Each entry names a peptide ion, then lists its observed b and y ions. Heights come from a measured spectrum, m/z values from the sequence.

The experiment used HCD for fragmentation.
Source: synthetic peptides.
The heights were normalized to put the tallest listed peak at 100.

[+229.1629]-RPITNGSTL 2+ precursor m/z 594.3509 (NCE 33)
528.804;100.0% "b8^2",
478.280;62.0% "b7^2",
233.150;55.0% "y2",
955.552;27.0% "b7",
386.271;24.0% "b1",
434.764;20.0% "b6^2",
868.520;12.0% "b6",
132.102;11.0% "y1",
406.253;10.0% "b5^2",
596.408;10.0% "b3",
697.456;9.0% "b4",
802.430;9.0% "y8",
349.232;8.0% "b4^2",
377.203;8.0% "y4",
811.499;8.0% "b5"

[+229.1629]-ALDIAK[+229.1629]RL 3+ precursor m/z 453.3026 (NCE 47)
529.318;100.0% "b3",
301.207;45.0% "b1",
358.753;35.0% "y4^2",
414.291;27.0% "b2",
415.295;16.0% "y5^2",
642.402;9.0% "b4",
288.203;5.0% "y2",
713.440;5.0% "b5",
535.852;4.0% "b6^2",
472.808;3.0% "y6^2",
716.498;2.0% "y4",
132.102;1.0% "y1",
944.609;1.0% "y6"

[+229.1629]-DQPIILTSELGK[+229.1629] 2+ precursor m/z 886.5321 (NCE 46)
345.197;100.0% "b1",
473.256;62.0% "b2",
570.308;44.0% "b3",
683.393;33.0% "b4",
433.297;22.0% "y2",
376.276;18.0% "y1",
796.477;13.0% "b5",
546.381;12.0% "y3",
762.456;6.0% "y5",
863.504;5.0% "y6",
675.424;4.0% "y4",
909.561;4.0% "b6",
976.588;4.0% "y7",
1010.608;1.0% "b7",
1089.672;1.0% "y8"

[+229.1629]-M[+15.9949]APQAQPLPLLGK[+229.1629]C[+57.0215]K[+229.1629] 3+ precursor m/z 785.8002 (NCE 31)
1273.807;100.0% "y7",
637.407;90.0% "y7^2",
872.450;60.0% "b6",
742.475;55.0% "y9^2",
954.579;50.0% "y13^2",
950.586;40.0% "y4",
448.243;30.0% "b2",
673.354;25.0% "b4",
1483.943;25.0% "y9",
744.391;20.0% "b5",
1063.670;20.0% "y5",
1082.587;20.0% "b8",
377.206;15.0% "b1",
475.797;15.0% "y4^2",
532.339;15.0% "y5^2",
990.097;15.0% "y14^2",
376.276;10.0% "y1",
536.306;10.0% "y2",
806.505;10.0% "y10^2",
842.023;10.0% "y11^2",
1176.754;10.0% "y6",
893.564;5.0% "y3",
1386.891;5.0% "y8"

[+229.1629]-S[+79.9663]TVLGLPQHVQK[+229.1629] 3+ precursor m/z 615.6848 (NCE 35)
504.334;100.0% "y2",
603.403;80.0% "y3",
370.734;62.0% "y4^2",
483.290;61.0% "y6^2",
376.276;43.0% "y1",
880.474;38.0% "b6",
767.390;30.0% "b5",
740.462;28.0% "y4",
621.826;14.0% "b9^2",
965.573;12.0% "y6",
597.285;11.0% "b3",
710.369;11.0% "b4",
1105.586;11.0% "b8",
397.169;9.0% "b1",
568.343;6.0% "y8^2",
624.885;6.0% "y9^2",
671.360;5.0% "b10^2",
868.520;4.0% "y5",
539.832;3.0% "y7^2",
434.764;2.0% "y5^2",
724.943;2.0% "y11^2",
302.205;1.0% "y3^2",
498.216;1.0% "b2",
674.419;1.0% "y10^2"

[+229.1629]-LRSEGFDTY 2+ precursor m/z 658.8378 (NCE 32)
517.777;100.0% "b7^2",
568.301;11.0% "b8^2",
1034.547;9.0% "b7",
182.081;6.0% "y1",
283.129;6.0% "y2",
358.219;6.0% "b4^2",
460.264;3.0% "b6^2",
919.520;3.0% "b6",
386.729;2.0% "b5^2",
1135.594;2.0% "b8",
715.430;1.0% "b4",
772.451;1.0% "b5",
974.421;1.0% "y8"

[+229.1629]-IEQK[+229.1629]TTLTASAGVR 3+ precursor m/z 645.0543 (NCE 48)
175.119;100.0% "y1",
472.297;47.0% "b2",
343.254;43.0% "b1",
580.358;34.0% "b6^2",
600.355;28.0% "b3",
402.246;22.0% "y4",
661.363;19.0% "y7",
479.310;18.0% "b4^2",
529.834;18.0% "b5^2",
636.900;18.0% "b7^2",
976.542;17.0% "y10",
560.315;16.0% "y6",
687.424;14.0% "b8^2",
331.209;13.0% "y3",
774.447;13.0% "y8",
489.278;12.0% "y5",
875.495;12.0% "y9",
722.942;9.0% "b9^2",
766.458;7.0% "b10^2",
274.187;6.0% "y2",
731.433;4.0% "y12^2"